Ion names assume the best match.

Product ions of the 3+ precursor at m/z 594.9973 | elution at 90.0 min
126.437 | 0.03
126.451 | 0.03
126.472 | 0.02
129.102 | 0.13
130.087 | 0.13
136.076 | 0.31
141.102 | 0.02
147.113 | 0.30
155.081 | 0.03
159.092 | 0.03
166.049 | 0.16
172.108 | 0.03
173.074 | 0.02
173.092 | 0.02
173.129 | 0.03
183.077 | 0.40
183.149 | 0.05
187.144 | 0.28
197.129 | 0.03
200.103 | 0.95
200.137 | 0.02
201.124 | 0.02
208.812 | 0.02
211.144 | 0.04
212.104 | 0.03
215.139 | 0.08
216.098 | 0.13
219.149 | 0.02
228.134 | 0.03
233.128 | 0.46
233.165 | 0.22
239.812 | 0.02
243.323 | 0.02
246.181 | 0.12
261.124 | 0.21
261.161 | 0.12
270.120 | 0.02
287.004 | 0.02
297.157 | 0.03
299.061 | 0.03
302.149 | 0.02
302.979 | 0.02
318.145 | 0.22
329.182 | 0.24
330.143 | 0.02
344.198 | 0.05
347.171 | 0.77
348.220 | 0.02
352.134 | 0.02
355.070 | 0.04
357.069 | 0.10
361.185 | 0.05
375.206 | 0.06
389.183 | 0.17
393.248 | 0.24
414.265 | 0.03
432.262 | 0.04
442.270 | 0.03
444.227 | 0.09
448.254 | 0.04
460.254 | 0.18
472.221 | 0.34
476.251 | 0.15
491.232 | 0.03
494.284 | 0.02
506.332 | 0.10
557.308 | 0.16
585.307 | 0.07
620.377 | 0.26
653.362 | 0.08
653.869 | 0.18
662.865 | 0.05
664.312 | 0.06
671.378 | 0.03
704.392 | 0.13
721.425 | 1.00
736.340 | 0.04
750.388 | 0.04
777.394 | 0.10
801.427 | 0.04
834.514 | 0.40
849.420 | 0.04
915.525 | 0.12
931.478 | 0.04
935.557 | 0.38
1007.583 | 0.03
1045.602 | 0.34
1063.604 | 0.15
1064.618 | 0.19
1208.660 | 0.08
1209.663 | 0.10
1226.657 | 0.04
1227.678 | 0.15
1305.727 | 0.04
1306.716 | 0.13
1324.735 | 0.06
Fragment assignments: 147.113 = y1 +K, 246.181 = y2 +V, 393.248 = y3 +F, 197.129 = y3++, 506.332 = y4 +L, 620.377 = y5 +N, 721.425 = y6 +T, 834.514 = y7 +L, 935.557 = y8 +T, 1063.604 = y10 +GA, 200.103 = b2 +AQ, 347.171 = b3 +F, 460.254 = b4 +I, 557.308 = b5 +P, 777.394 = b7 +YG, 129.102 = y1-H2O, 130.087 = y1-NH3, 704.392 = y6-NH3, 1045.602 = y10-H2O, 1208.660 = y11-H2O, 1209.663 = y11-NH3, 1305.727 = y12-H2O, 1306.716 = y12-NH3, 653.362 = y12-H2O++, 183.077 = b2-NH3, 330.143 = b3-NH3, 172.108 = a2, 432.262 = a4, 155.081 = internal AT-H2O, 173.092 = internal AT, 183.149 = internal IP-CO, 187.144 = internal TL-CO, 200.137 = internal NL-CO, 211.144 = internal IP, 215.139 = internal TL, 216.098 = internal TN, 228.134 = internal NL, 233.128 = internal PY-CO, 233.165 = internal FI-CO, 261.124 = internal PY, 261.161 = internal FI, 318.145 = internal PYG, 329.182 = internal LTN, 375.206 = internal NLF, 389.183 = internal PYGA, 476.251 = internal TNLF, 136.076 = imm Y
Possible sequences:
- AQFIPYGATLTNLFVK (99%)
Mods: none
Backbone bonds with an ion: 14 of 15
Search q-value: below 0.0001
Protein match: Aldose 1-epimerase (SMACR_05694, A0A8S8ZW59)
Order not shown by the fragments: A1-Q2

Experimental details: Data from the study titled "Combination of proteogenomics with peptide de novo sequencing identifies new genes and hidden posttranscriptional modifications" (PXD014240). Sample source (organism): Sordaria macrospora. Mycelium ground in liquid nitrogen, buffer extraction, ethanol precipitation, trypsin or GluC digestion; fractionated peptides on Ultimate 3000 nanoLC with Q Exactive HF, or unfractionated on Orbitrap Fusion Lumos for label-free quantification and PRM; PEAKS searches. The sample: strain: R19027 (wild type); genotype: wild type; genome: PRJNA391581; material: mycelium; time: 7 days; medium: BMM liquid medium; method: trypsin digestion, pH 8. Enzymatic digestion was performed using trypsin.